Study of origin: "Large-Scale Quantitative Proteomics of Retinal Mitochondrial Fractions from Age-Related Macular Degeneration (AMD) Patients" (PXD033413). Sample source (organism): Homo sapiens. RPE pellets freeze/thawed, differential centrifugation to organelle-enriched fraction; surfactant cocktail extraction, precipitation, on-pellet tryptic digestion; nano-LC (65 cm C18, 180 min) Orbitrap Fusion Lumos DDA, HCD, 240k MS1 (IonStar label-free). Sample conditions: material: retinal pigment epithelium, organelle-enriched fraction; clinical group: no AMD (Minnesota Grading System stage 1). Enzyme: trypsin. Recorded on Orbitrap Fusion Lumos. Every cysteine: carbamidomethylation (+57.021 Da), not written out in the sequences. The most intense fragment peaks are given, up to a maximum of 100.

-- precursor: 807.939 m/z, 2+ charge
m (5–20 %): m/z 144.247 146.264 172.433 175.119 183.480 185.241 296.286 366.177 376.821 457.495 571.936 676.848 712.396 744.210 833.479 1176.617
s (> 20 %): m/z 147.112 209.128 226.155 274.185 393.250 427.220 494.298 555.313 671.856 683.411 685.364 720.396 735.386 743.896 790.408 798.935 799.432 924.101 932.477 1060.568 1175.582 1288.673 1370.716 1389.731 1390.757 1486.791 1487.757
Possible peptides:
  KPTLDKPS[Formyl]PETFVK	fairly high
Share of listed intensity explained: 70%
Bond coverage: 11 of 13
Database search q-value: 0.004
Source protein: Very-long-chain 3-oxoacyl-CoA reductase (HSD17B12, Q53GQ0)
Residues: 244-257
Organism: Homo sapiens
Residues whose order the peaks leave open: P7-S8, P9-E10
Assigned peaks:
ion	m/z
y1	147.112
b2-NH3	209.128
b2	226.155
y3	393.250
internal-PTLD	427.220
y4	494.298
b5	555.313
b12-NH3^2	676.848
b6	683.411
b12^2	685.364
y6	720.396
y13-NH3^2	735.386
y13^2	743.896
p-H2O^2	798.935
p-NH3^2	799.432
y8	932.477
y9	1060.568
y10	1175.582
y11	1288.673
y12	1389.731
y13	1486.791